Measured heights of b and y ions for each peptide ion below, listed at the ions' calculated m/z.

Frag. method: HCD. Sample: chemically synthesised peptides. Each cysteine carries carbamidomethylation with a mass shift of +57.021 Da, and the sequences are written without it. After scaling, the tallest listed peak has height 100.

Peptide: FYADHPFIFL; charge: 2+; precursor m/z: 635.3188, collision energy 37
132.102 | 46.0% (y1)
279.170 | 84.0% (y2)
311.139 | 23.0% (b2)
392.254 | 3.0% (y3)
497.203 | 15.0% (b4)
634.262 | 100.0% (b5)
636.376 | 9.0% (y5)
731.315 | 52.0% (b6)
878.383 | 74.0% (b7)
959.499 | 6.0% (y8)
991.467 | 33.0% (b8)

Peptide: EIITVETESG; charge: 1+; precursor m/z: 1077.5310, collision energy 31
163.071 | 7.6% (y2)
243.134 | 100.0% (b2)
292.114 | 7.6% (y3)
356.218 | 47.2% (b3)
393.162 | 13.2% (y4)
457.266 | 69.8% (b4)
522.204 | 5.7% (y5)
556.334 | 26.4% (b5)
685.377 | 18.9% (b6)

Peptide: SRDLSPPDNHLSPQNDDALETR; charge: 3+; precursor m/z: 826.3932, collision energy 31
175.119 | 5.6% (y1)
244.140 | 2.8% (b2)
276.167 | 29.6% (y2)
359.167 | 7.0% (b3)
405.209 | 4.2% (y3)
472.251 | 5.6% (b4)
491.733 | 2.8% (b9^2)
518.293 | 2.8% (y4)
559.283 | 38.0% (b5)
560.263 | 100.0% (b10^2)
579.773 | 18.3% (y10^2)
589.330 | 29.6% (y5)
616.805 | 32.4% (b11^2)
623.289 | 4.2% (y11^2)
656.336 | 2.8% (b6)
660.321 | 42.3% (b12^2)
704.357 | 16.9% (y6)
708.847 | 2.8% (b13^2)
748.360 | 5.6% (y13^2)
772.876 | 2.8% (b14^2)
805.382 | 5.6% (y14^2)
819.384 | 5.6% (y7)
868.416 | 45.1% (b8)
887.411 | 2.8% (b16^2)
911.422 | 4.2% (y16^2)
933.427 | 14.1% (y8)
944.925 | 2.8% (b17^2)
980.443 | 5.6% (b18^2)
982.459 | 70.4% (b9)
1061.486 | 5.6% (y9)
1101.506 | 2.8% (b20^2)
1119.518 | 14.1% (b10)
1158.539 | 90.1% (y10)
1232.602 | 5.6% (b11)
1245.571 | 80.3% (y11)
1319.634 | 4.2% (b12)
1358.655 | 19.7% (y12)

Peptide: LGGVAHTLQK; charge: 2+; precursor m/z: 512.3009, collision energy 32
147.113 | 100.0% (y1)
171.113 | 29.0% (b2)
228.134 | 56.0% (b3)
275.171 | 17.0% (y2)
313.685 | 16.0% (y5^2)
427.248 | 40.0% (y8^2)
455.759 | 71.0% (y9^2)
489.303 | 24.0% (y4)
535.299 | 16.0% (b6)
626.362 | 35.0% (y5)
636.346 | 19.0% (b7)
697.399 | 60.0% (y6)
749.430 | 28.0% (b8)
853.489 | 25.0% (y8)
877.489 | 23.0% (b9)
910.510 | 41.0% (y9)